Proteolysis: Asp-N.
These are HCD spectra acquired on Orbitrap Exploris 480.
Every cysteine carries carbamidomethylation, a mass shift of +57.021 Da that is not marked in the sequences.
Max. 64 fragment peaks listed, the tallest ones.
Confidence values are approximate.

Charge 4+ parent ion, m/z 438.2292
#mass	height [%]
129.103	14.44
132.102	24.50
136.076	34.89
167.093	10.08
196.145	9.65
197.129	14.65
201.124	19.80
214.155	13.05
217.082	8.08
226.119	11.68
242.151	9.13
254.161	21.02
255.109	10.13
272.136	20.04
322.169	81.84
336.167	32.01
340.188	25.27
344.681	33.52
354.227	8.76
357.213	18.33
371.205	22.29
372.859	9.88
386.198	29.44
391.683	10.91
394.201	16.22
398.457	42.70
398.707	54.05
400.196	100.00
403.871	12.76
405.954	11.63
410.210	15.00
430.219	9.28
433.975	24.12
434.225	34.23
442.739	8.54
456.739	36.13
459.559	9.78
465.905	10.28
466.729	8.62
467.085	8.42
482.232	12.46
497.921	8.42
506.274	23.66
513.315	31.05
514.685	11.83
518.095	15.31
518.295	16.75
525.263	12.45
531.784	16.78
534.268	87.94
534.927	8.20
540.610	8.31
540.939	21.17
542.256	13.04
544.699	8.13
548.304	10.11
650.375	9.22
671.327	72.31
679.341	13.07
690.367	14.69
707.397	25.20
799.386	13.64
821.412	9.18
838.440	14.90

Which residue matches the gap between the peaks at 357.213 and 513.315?
With a residue mass of 156.101, arginine (R) matches the gap of 156.102.

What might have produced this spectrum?
DRVYHQLMGHRPQL
Estimated probability: 99%

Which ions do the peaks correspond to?
132.10,y1
357.21,y3
513.32,y4
650.38,y5
707.40,y6
838.44,y7
272.14,b2
371.21,b3
534.27,b4
671.33,b5
336.17,b5^2
799.39,b6
400.20,b6^2
456.74,b7^2
242.15,y2-H2O
340.19,y3-NH3
821.41,y7-NH3
531.78,y9-NH3^2
255.11,b2-NH3
391.68,b6-NH3^2
542.26,b9-NH3^2
506.27,a4
433.98,p-NH3^4
226.12,int. PQ
254.16,int. RP
482.23,int. MGHR
136.08,imm. Y
434.23,p-NH3^4 M+1

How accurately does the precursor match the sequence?
theoretical_mz=438.2296; error=-0.9 ppm.

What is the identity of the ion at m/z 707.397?
That peak, m/z 707.397, is y6: the last 6 residues (GHRPQL), charge 1+.